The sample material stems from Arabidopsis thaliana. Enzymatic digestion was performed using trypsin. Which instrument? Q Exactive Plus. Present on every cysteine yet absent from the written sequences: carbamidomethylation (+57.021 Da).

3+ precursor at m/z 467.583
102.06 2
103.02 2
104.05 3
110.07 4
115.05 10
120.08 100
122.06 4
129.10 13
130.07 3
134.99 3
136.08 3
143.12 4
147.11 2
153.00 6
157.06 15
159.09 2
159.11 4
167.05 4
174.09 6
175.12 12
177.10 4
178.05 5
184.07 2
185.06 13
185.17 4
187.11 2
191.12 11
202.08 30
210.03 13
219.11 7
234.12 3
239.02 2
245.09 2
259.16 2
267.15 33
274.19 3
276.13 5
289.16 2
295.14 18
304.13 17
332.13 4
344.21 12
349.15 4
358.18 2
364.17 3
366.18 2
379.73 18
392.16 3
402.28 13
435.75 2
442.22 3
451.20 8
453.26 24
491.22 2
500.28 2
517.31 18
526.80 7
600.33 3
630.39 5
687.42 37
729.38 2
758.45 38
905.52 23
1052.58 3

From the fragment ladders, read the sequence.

The precursor's neutral mass is 1399.727 Da, given m/z 467.583 and charge 3+.

y series, C-terminal end first, starting from the mass of water plus a proton (19.018):
y1 175.12: +156.10 = R
y2 274.19: +99.07 = V
y3 402.28: +128.09 = K
y4 517.31: +115.03 = D
y5 630.39: +113.08 = L/I
y6 687.42: +57.03 = G
y7 758.45: +71.03 = A
y8 905.52: +147.07 = F
y9 1052.58: +147.06 = F
Between the last y ion and the whole peptide (MH+): 348.15 = unidentified residues

b-ion ladder, read starting at the N-terminus, from a single proton (1.007):
b2 202.08: +201.07 = a gap consistent with N + S
b3 349.15: +147.07 = F

Reading, N- to C-terminus: [201.07]FFFAGLDKVR (unresolved stretches are given as masses). L = Leu or Ile.

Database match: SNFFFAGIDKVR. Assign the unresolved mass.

201.07: SN, 201.075 by calculation
Calculated mass 1399.725 Da; observed 1399.727 Da.

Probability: 99%
Labelled peaks:
- 120.08: immonium F
- 758.45: y7
- 687.42: y6
- 267.15: internal FF-28
- 202.08: b2
- 453.26: y8(2+)
- 905.52: y8
- 295.14: internal FF
- 517.31: y4
- 379.73: y7(2+)
- 185.06: b2-17
- 402.28: y3
- 175.12: y1
- 344.21: y6(2+)
- 191.12: internal FA-28
- 526.80: y9(2+)
- 219.11: internal FA
- 174.09: a2
- 276.13: internal FAG
- 630.39: y5
- 332.13: b3-17
- 349.15: b3
- 274.19: y2
- 442.22: internal FFF
- 1052.58: y9
- 600.33: y10(2+)
- 184.07: b2-18
- 500.28: y4-17
- 366.18: internal FFA
- 259.16: y4(2+)